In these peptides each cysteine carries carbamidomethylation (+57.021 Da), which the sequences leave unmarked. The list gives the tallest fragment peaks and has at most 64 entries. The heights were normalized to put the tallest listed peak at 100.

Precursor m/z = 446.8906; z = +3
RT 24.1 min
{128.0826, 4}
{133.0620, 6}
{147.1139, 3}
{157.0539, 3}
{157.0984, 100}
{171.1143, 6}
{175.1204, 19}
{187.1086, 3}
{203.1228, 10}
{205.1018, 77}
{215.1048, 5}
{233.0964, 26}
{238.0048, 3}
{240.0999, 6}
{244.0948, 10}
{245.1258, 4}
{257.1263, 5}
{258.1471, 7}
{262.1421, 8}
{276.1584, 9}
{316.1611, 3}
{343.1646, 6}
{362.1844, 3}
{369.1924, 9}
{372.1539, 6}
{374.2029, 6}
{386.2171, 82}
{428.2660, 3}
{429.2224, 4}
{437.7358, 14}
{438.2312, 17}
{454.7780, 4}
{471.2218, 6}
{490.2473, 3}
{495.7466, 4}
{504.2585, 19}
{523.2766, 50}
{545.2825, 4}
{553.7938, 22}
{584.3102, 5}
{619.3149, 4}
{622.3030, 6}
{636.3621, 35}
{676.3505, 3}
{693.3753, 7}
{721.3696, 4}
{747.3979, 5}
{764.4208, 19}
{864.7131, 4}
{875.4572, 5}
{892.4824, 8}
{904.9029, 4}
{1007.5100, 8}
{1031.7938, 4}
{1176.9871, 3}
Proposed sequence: TMVDQQLHPNR - 99%
Mods: none
Mass error: -0.8 ppm
Intensity explained: 67%
Bond coverage: 9 of 10
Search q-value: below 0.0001
Protein match: Titin homolog (LOC113500926, A0A7E5WB68)
Taxon: Trichoplusia ni
Measured neutral mass: 1337.650 Da
Order not shown by the fragments: P9-N10
Peak identities: {"y1": 175.1204, "internal VD-CO": 187.1086, "a2": 205.1018, "internal VD": 215.1048, "b2": 233.0964, "internal DQ": 244.0948, "internal QQ": 257.1263, "y4²⁺": 262.1421, "internal VDQ": 343.1646, "y3-NH3": 369.1924, "internal DQQ": 372.1539, "y6-NH3²⁺": 374.2029, "y3": 386.2171, "y7-NH3²⁺": 438.2312, "internal VDQQ": 471.2218, "y8-NH3²⁺": 495.7466, "y8²⁺": 504.2585, "y4": 523.2766, "y9-NH3²⁺": 545.2825, "y9²⁺": 553.7938, "y10²⁺": 619.3149, "y5": 636.3621, "y6-NH3": 747.3979, "y6": 764.4208, "y7-NH3": 875.4572, "y7": 892.4824, "y8": 1007.5100}

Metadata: The analysed material came from Trichoplusia ni. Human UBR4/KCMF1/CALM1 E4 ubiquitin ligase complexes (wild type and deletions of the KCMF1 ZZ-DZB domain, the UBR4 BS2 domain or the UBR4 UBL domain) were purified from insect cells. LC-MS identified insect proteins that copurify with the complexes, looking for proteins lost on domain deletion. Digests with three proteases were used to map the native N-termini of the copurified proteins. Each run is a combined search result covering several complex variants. Conditions of this sample: strain: High Five cells; material: purified recombinant human UBR4/KCMF1/CALM1 complex with copurified insect proteins; extract: HisTrap affinity and size-exclusion purification. Cleaved with trypsin. MS/MS on Orbitrap Exploris 480, fragmentation by HCD.